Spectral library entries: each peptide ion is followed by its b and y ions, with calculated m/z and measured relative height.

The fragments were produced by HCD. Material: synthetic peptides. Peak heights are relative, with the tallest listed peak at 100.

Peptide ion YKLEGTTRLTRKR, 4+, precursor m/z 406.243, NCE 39
175.119=100 = y1 | 444.269=100 = y11³⁺ | 609.357=92 = y10²⁺ | 544.836=79 = y9²⁺ |
363.560=55 = y9³⁺ | 406.574=48 = y10³⁺ | 665.899=30 = y11²⁺ | 303.214=20 = y2 |
531.801=15 = b9²⁺ | 337.227=11 = y5²⁺ | 292.166=10 = b2 | 486.967=9 = y12³⁺ |
405.250=6 = b3 | 516.325=5 = y8²⁺ | 465.801=5 = y7²⁺ | 280.685=4 = y4²⁺ |
673.447=4 = y5 | 310.870=3 = y7³⁺ | 152.111=3 = y2²⁺ | 560.363=3 = y4 |
415.278=2 = y6²⁺ | 230.161=2 = y3²⁺ | 344.553=2 = y8³⁺

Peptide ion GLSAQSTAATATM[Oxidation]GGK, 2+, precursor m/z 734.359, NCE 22
1011.478=100 = y11 | 752.361=95 = y8 | 716.357=81 = b8 | 681.324=69 = y7 |
823.398=61 = y9 | 924.445=51 = y10 | 649.306=47 = y14²⁺ | 457.241=42 = b5 |
1139.536=34 = y12 | 509.239=34 = y5 | 580.276=28 = y6 | 544.273=25 = b6 |
329.182=21 = b4 | 570.272=21 = y12²⁺ | 645.320=20 = b7 | 787.394=17 = b9 |
605.790=16 = y13²⁺ | 888.442=15 = b10 | 258.145=15 = b3 | 261.156=8 = y3 |
959.479=7 = b11 | 1060.527=7 = b12 | 408.191=6 = y4 | 1207.562=6 = b13

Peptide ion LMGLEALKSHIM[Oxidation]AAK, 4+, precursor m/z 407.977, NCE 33
773.397=100 = y7 | 147.113=60 = y1 | 543.310=58 = y10²⁺ | 901.492=50 = y8 |
436.222=45 = y4 | 451.250=45 = y8²⁺ | 607.832=44 = y11²⁺ | 549.307=44 = y5 |
218.150=40 = y2 | 289.187=38 = y3 | 507.792=30 = y9²⁺ | 686.365=28 = y6 |
692.884=27 = y13²⁺ | 302.153=24 = b3 | 387.202=20 = y7²⁺ | 245.132=14 = b2 |
1014.576=13 = y9 | 343.686=12 = y6²⁺ | 462.259=6 = y13³⁺ | 664.374=4 = y12²⁺ |
1085.614=4 = y10 | 362.543=3 = y10³⁺ | 1214.656=3 = y11 | 443.252=3 = y12³⁺

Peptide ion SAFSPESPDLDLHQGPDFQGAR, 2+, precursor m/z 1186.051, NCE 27
989.966=100 = y18²⁺ | 1033.482=53 = y19²⁺ | 847.406=33 = y8 | 876.919=33 = y16²⁺ |
1225.607=32 = y11 | 578.305=31 = y5 | 1107.016=27 = y20²⁺ | 1112.523=21 = y10 |
1665.798=19 = y15 | 975.464=17 = y9 | 1524.697=15 = b14 | 1396.638=15 = b13 |
833.403=14 = y15²⁺ | 1453.718=14 = y13 | 918.384=13 = b9 | 1146.495=7 = b11 |
706.304=7 = b7 | 790.384=6 = y7 | 1581.718=5 = b15 | 1793.798=5 = b17 |
306.145=4 = b3 | 1340.634=4 = y12 | 393.177=4 = b4 | 175.119=4 = y1

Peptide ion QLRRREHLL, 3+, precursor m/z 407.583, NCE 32
488.781=100 = b7²⁺ | 355.730=88 = b5²⁺ | 132.102=47 = y1 | 245.186=33 = y2 |
420.252=28 = b6²⁺ | 545.323=25 = b8²⁺ | 398.251=25 = b3 | 382.245=15 = y3

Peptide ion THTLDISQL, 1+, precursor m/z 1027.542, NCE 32
239.114=100 = b2 | 568.273=88 = b5 | 340.162=52 = b3 | 681.357=32 = b6 |
453.246=12 = b4 | 768.389=11 = b7 | 896.447=9 = b8 | 347.193=5 = y3 |
926.494=4 = y8 | 260.160=3 = y2

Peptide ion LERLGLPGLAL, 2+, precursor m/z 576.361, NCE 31
836.499=100 = b8 | 949.583=83 = b9 | 682.425=68 = b6 | 203.139=53 = y2 |
470.297=36 = y5 | 132.102=29 = y1 | 1020.620=26 = b10 | 418.753=21 = b8²⁺ |
475.295=18 = b9²⁺ | 390.242=11 = b7²⁺ | 510.814=11 = b10²⁺

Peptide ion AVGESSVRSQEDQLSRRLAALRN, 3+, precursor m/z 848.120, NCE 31
649.394=100 = y11²⁺ | 1245.571=54 = b12 | 706.908=22 = y12²⁺ | 1130.544=13 = b11 |
865.427=12 = b16²⁺ | 786.410=11 = b8 | 943.477=10 = b17²⁺ | 133.061=10 = y1 |
171.113=8 = b2 | 407.256=6 = y7²⁺

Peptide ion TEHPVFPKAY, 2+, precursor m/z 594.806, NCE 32
368.156=100 = b3 | 478.266=62 = y4 | 711.346=61 = b6 | 821.456=52 = y7 |
182.081=35 = y1 | 564.278=25 = b5 | 253.118=23 = y2 | 479.761=23 = y8²⁺ |
625.334=21 = y5 | 504.269=11 = b9²⁺ | 411.231=11 = y7²⁺ | 381.213=10 = y3 |
231.098=5 = b2 | 465.209=4 = b4 | 808.399=4 = b7 | 936.494=3 = b8 |
724.403=3 = y6 | 468.751=3 = b8²⁺ | 958.515=3 = y8 | 356.177=2 = b6²⁺ |
404.703=2 = b7²⁺ | 1007.531=1 = b9 | 282.642=1 = b5²⁺

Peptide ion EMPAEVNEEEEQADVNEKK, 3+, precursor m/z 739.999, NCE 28
979.453=100 = y17²⁺ | 895.408=27 = y15²⁺ | 830.887=26 = y14²⁺ | 930.927=22 = y16²⁺ |
781.352=19 = y13²⁺ | 261.090=12 = b2 | 803.426=10 = y7 | 732.389=8 = y6 |
518.293=5 = y4 | 275.208=5 = y2 | 617.362=4 = y5 | 1060.527=4 = y9 |
724.331=3 = y12²⁺ | 147.113=3 = y1 | 1189.570=3 = y10 | 595.288=2 = y10²⁺ |
466.246=2 = y8²⁺ | 659.810=2 = y11²⁺ | 1318.612=2 = y11 | 309.184=2 = y5²⁺ |
402.217=2 = y7²⁺ | 530.767=2 = y9²⁺ | 1561.698=2 = y13 | 366.698=1 = y6²⁺ |
1447.655=1 = y12 | 404.250=1 = y3 | 900.377=1 = b8

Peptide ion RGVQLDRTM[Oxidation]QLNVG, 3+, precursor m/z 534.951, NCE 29
714.872=100 = b12²⁺ | 601.309=55 = b10²⁺ | 657.851=27 = b11²⁺ | 537.280=24 = b9²⁺ |
175.108=12 = y2 | 441.257=5 = b4 | 669.368=4 = b6 | 413.238=3 = b7²⁺ |
463.762=3 = b8²⁺ | 221.132=3 = b4²⁺ | 277.674=1 = b5²⁺

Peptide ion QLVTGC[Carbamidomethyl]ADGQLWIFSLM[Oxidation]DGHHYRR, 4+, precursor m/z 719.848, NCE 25
867.420=100 = y13²⁺ | 717.838=96 = y11²⁺ | 774.380=76 = y12²⁺ | 923.962=32 = y14²⁺ |
644.304=26 = y10²⁺ | 1030.462=18 = b10 | 659.318=12 = b6 | 341.218=12 = b3 |
242.150=11 = b2 | 825.423=10 = y6 | 1143.546=10 = b11 | 578.616=10 = y13³⁺ |
1074.016=9 = y17²⁺ | 1016.502=9 = y16²⁺ | 845.382=9 = b8 | 616.310=9 = y14³⁺ |
716.346=8 = y17³⁺ | 600.788=8 = y9²⁺ | 1109.534=7 = y18²⁺ | 730.355=6 = b7 |
987.991=6 = y15²⁺ | 793.369=5 = y19³⁺ | 499.287=5 = b5 | 442.266=4 = b4 |
413.215=4 = y6²⁺ | 879.081=4 = y22³⁺ | 846.058=4 = y21³⁺ | 516.589=4 = y12³⁺ |
175.119=3 = y1 | 678.004=3 = y16³⁺

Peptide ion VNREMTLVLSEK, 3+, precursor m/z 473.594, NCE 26
476.271=100 = y4 | 575.340=95 = y5 | 731.350=49 = b6 | 844.435=46 = b7 |
660.353=45 = y11²⁺ | 363.187=43 = y3 | 688.424=30 = y6 | 630.303=20 = b5 |
147.113=20 = y1 | 789.472=18 = y7 | 288.174=11 = y5²⁺ | 943.503=9 = b8 |
499.262=9 = b4 | 276.155=8 = y2 | 366.179=8 = b6²⁺ | 603.332=8 = y10²⁺ |
422.721=7 = b7²⁺ | 315.655=3 = b5²⁺ | 344.716=2 = y6²⁺ | 472.255=2 = b8²⁺ |
214.119=2 = b2 | 636.834=2 = b11²⁺ | 370.220=1 = b3